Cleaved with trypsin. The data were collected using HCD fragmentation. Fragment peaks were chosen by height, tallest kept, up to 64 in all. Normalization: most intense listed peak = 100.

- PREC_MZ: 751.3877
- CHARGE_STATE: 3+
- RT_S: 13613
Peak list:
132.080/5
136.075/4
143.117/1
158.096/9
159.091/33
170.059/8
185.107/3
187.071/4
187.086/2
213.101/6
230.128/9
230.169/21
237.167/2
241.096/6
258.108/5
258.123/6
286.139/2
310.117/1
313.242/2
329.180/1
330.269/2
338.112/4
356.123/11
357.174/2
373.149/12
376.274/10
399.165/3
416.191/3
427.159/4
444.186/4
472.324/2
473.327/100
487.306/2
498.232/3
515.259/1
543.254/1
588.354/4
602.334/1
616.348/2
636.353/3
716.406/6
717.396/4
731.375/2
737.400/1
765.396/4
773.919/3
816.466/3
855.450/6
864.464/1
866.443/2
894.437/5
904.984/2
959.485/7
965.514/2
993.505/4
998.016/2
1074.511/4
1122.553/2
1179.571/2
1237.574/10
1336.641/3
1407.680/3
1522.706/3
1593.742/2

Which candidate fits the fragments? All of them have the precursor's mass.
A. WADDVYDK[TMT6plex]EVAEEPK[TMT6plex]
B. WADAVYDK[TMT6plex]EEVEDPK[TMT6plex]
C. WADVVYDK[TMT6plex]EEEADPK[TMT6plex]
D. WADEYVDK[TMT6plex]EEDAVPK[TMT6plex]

Option B.

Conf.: 99%
Matched peaks: 376.274 = y(1), 473.327 = y(2), 237.167 = y(2)++, 588.354 = y(3), 717.396 = y(4), 816.466 = y(5), 716.406 = y(8)++, 773.919 = y(9)++, 855.450 = y(10)++, 904.984 = y(11)++, 998.016 = y(13)++, 258.123 = b(2), 373.149 = b(3), 444.186 = b(4), 543.254 = b(5), 230.128 = a(2), 416.191 = a(4), 515.259 = a(5), 187.071 = int. AD, 258.108 = int. ADA, 286.139 = int. DAV, 357.174 = int. ADAV, 487.306 = int. K[TMT6plex]E, 602.334 = int. DK[TMT6plex]E, 616.348 = int. K[TMT6plex]EE, 636.353 = int. YDK[TMT6plex], 731.375 = int. DK[TMT6plex]EE, 765.396 = int. YDK[TMT6plex]E, 136.075 = imm Y, 159.091 = imm W, 230.169 = intact tag